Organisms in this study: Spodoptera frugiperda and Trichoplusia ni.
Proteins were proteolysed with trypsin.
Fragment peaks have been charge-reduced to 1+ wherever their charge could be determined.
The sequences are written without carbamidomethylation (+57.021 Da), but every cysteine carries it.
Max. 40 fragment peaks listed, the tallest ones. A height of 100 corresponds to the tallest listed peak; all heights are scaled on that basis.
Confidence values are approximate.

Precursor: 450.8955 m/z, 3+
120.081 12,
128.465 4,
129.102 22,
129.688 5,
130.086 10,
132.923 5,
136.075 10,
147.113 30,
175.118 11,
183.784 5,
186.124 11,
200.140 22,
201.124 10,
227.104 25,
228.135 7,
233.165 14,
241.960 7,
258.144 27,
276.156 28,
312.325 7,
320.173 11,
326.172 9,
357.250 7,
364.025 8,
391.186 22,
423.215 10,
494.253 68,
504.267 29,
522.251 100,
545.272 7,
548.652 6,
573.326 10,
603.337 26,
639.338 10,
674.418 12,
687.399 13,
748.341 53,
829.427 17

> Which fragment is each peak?
| m/z | ion |
|---|---|
| 129.102 | y1-H2O |
| 130.086 | y1-NH3 |
| 136.075 | immonium Y |
| 147.113 | y1 |
| 227.104 | internal PE |
| 258.144 | y2-H2O |
| 276.156 | y2 |
| 320.173 | b2 |
| 326.172 | internal PEV |
| 391.186 | y3 |
| 423.215 | a3 |
| 494.253 | a4 |
| 504.267 | y4 |
| 522.251 | b4 |
| 603.337 | y5 |
| 748.341 | b6 |
| 829.427 | y7 |

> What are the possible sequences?
RYMAPEVLDEK
Match confidence: 99%

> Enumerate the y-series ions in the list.
y1, y2, y3, y4, y5 and y7.

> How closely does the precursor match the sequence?
Theory gives m/z 450.8956; the error is then -0.2 ppm.